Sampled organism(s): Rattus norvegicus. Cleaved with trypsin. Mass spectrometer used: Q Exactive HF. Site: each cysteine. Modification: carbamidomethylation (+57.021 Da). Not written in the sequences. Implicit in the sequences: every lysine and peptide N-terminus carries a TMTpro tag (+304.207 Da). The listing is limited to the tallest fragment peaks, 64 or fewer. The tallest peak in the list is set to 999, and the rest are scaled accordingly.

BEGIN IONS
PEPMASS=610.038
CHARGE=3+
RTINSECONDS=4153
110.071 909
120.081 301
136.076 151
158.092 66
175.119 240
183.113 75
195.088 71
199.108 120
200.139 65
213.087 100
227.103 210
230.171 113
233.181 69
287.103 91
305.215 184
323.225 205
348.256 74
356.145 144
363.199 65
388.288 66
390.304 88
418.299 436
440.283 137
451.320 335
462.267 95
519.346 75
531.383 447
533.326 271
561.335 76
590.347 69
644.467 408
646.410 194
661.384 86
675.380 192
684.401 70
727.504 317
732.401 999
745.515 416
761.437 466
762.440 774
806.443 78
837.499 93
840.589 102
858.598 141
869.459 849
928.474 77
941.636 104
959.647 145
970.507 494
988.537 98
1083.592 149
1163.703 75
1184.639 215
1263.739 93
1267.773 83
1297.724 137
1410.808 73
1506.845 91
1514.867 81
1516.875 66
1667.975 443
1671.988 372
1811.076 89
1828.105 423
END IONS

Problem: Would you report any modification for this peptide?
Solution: None to report.

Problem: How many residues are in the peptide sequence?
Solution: 14 residues long.

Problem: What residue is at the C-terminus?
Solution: Arginine, i.e. R.

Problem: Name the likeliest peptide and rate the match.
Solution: LILTLTHGNVVSTR
Estimated probability: 0.99
Other candidates: none

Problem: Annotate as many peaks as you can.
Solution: y1+ = 175.119, y3+ = 363.199, y4+ = 462.267, y5+ = 561.335, y6+ = 675.380, y7+ = 732.401, y8+ = 869.459, y9+ = 970.507, y10+ = 1083.592, y11+ = 1184.639, y12+ = 1297.724, y13+ = 1410.808, b1+ = 418.299, b2+ = 531.383, b3+ = 644.467, b4+ = 745.515, b5+ = 858.598, b6+ = 959.647, b9+ = 1267.773, y1-NH3+ = 158.092, b4-H2O+ = 727.504, b5-H2O+ = 840.589, b6-H2O+ = 941.636, a1+ = 390.304, p+ = 1828.105, internal HG = 195.088, H immonium = 110.071, tag ion = 305.215

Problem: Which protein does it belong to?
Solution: Fatty acid-binding protein, heart (Fabp3, P07483), residues 114 to 127.

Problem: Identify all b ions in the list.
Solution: b1, b2, b3, b4, b5, b6 and b9.